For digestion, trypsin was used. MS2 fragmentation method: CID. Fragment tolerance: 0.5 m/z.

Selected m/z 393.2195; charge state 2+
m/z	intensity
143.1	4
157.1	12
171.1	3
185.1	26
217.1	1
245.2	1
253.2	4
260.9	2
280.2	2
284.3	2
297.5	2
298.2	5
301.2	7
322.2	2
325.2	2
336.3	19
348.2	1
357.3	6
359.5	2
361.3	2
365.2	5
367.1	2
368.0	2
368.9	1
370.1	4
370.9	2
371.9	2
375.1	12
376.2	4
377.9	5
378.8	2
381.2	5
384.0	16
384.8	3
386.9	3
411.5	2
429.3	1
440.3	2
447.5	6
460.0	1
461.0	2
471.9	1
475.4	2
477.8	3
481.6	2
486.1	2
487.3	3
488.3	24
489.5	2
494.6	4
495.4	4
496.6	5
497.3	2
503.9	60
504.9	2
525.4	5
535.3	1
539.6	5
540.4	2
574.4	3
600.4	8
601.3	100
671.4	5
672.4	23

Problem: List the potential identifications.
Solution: {"IAIMSDK[+8.0142]": "95%"}

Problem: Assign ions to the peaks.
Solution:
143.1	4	?
157.1	12	a2
171.1	3	?
185.1	26	b2
217.1	1	?
245.2	1	?
253.2	4	y2-NH3
260.9	2	?
280.2	2	?
284.3	2	?
297.5	2	?
298.2	5	b3
301.2	7	y5++
322.2	2	?
325.2	2	?
336.3	19	?
348.2	1	?
357.3	6	y3
359.5	2	?
361.3	2	?
365.2	5	?
367.1	2	?
368.0	2	?
368.9	1	?
370.1	4	?
370.9	2	?
371.9	2	?
375.1	12	?
376.2	4	?
377.9	5	?
378.8	2	?
381.2	5	?
384.0	16	precursor-H2O++
384.8	3	?
386.9	3	?
411.5	2	?
429.3	1	?
440.3	2	?
447.5	6	?
460.0	1	?
461.0	2	?
471.9	1	?
475.4	2	?
477.8	3	?
481.6	2	?
486.1	2	?
487.3	3	?
488.3	24	y4
489.5	2	?
494.6	4	?
495.4	4	?
496.6	5	?
497.3	2	?
503.9	60	?
504.9	2	?
525.4	5	?
535.3	1	?
539.6	5	?
540.4	2	?
574.4	3	?
600.4	8	?
601.3	100	y5
671.4	5	?
672.4	23	y6

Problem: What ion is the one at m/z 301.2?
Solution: It is y5++ at m/z 301.2: the last 5 residues (IMSDK), charge 2+.

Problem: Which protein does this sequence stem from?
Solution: GTPase Era (era, A6QHB0), residues 31 to 37.